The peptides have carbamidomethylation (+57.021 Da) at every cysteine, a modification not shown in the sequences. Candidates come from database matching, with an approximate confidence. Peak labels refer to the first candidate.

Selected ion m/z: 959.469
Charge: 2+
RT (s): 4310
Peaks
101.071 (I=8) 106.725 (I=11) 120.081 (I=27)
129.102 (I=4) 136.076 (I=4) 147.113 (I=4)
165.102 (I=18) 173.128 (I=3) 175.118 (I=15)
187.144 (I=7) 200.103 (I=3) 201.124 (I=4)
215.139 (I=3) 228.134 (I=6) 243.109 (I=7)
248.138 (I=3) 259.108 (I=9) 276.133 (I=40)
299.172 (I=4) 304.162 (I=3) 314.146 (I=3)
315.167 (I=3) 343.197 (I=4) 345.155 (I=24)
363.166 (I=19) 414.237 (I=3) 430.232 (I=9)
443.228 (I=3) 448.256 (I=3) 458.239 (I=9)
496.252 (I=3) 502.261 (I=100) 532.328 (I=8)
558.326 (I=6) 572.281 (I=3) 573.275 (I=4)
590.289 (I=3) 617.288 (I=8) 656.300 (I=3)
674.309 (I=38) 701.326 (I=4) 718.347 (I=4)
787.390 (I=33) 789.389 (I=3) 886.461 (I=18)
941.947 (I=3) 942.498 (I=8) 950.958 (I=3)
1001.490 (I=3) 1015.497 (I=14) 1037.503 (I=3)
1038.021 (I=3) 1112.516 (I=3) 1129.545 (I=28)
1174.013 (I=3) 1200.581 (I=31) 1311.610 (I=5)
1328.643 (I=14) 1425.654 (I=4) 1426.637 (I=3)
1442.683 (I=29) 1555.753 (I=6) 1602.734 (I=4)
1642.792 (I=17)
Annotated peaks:
| m/z | ion |
|---|---|
| 101.071 | imm(Q) |
| 120.081 | imm(F) |
| 173.128 | internal SI-CO |
| 175.118 | y1+ |
| 200.103 | internal QA |
| 201.124 | internal SI |
| 228.134 | internal IN |
| 243.109 | internal NQ |
| 248.138 | a2+ |
| 259.108 | b2-NH3+ |
| 276.133 | b2+ |
| 304.162 | y2+ |
| 314.146 | internal NQA |
| 315.167 | internal SIN |
| 345.155 | b3-H2O+ |
| 363.166 | b3+ |
| 458.239 | b4-H2O+ |
| 502.261 | y4+ |
| 572.281 | b5-H2O+ |
| 590.289 | b5+ |
| 617.288 | y5+ |
| 656.300 | y6-H2O+ |
| 674.309 | y6+ |
| 701.326 | b6-NH3+ |
| 718.347 | b6+ |
| 787.390 | y7+ |
| 789.389 | b7+ |
| 886.461 | y8+ |
| 950.958 | precursor-NH3++ |
| 1015.497 | y9+ |
| 1112.516 | y10-NH3+ |
| 1129.545 | y10+ |
| 1200.581 | y11+ |
| 1311.610 | y12-NH3+ |
| 1328.643 | y12+ |
| 1425.654 | y13-NH3+ |
| 1442.683 | y13+ |
| 1555.753 | y14+ |
| 1642.792 | y15+ |
Peptide call: FQSINQANEVLGDPTER
ID confidence: 99%
Calculated mass: 1916.9228 Da
Matched intensity: 81%

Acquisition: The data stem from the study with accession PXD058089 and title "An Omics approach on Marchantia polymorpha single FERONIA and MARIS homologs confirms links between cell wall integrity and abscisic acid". The sample material stems from Marchantia polymorpha. Sample conditions: run type: fraction series; material: thallus with rhizoids; pooled conditions: Tak-1, Tak-2, Mpfer-1, Mpmri-1; extract: strong cation exchange fractionation; fraction: SCX fraction 5. For digestion, trypsin was used. Acquisition: HCD on Q Exactive Plus.